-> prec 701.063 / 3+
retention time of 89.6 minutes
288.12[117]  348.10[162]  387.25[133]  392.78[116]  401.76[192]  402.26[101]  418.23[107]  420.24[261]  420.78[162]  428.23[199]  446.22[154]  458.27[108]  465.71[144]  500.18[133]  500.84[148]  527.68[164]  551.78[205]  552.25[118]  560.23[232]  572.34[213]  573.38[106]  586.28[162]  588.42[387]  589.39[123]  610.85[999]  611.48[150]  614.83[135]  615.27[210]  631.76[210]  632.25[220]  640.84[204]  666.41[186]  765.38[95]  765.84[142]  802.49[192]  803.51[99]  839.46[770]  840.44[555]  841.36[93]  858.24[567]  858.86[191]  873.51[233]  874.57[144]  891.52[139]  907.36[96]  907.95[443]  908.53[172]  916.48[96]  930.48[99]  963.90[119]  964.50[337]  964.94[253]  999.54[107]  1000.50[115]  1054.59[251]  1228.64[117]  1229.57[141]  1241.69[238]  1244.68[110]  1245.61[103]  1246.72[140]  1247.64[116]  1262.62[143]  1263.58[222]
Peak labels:
m/z 288.12: y2 +IR
m/z 387.25: y3 +V
m/z 458.27: y4 +A
m/z 572.34: y5 +N
m/z 839.46: y8 +PGL
m/z 420.24: y8^2
m/z 999.54: y9 +C[Carbamidomethyl]
m/z 500.18: y9^2
m/z 586.28: y11^2 +GD
m/z 1228.64: y12 +G
m/z 615.27: y12^2
m/z 418.23: b1 +[TMTpro]-I
m/z 588.42: b3 +GI
m/z 802.49: b5 +LT
m/z 873.51: b6 +A
m/z 930.48: b7 +G
m/z 551.78: b9^2 +GD
m/z 1262.62: b10 +C[Carbamidomethyl]
m/z 631.76: b10^2
m/z 765.84: b13^2 +PGL
m/z 858.24: b15^2 +NA
m/z 907.95: b16^2 +V
m/z 964.50: b17^2 +I
m/z 573.38: y5 isotope
m/z 589.39: b3 isotope
m/z 803.51: b5 isotope
m/z 874.57: b6 isotope
Candidate: [TMTpro]-IGILTAGGDC[Carbamidomethyl]PGLNAVIR (high, 99%)
Modifications: a TMTpro tag on the N-terminus and carbamidomethylation on C10
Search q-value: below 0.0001
Source protein: ATP-dependent 6-phosphofructokinase (pfkA, A0A291QFJ3)
Location: 3-20
Stretches of unproven order: G2-I3, L4-T5, G8-D9, P11-L13

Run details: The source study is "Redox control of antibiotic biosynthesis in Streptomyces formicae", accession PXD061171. Species sampled: Streptomyces formicae. Sample details: material: whole-cell biomass; medium: SFM agar; time: 5 days growth. Digested with trypsin. Instrument used: Orbitrap Eclipse. Fragmentation used: CID. Fragment m/z values are accurate only to about 0.5.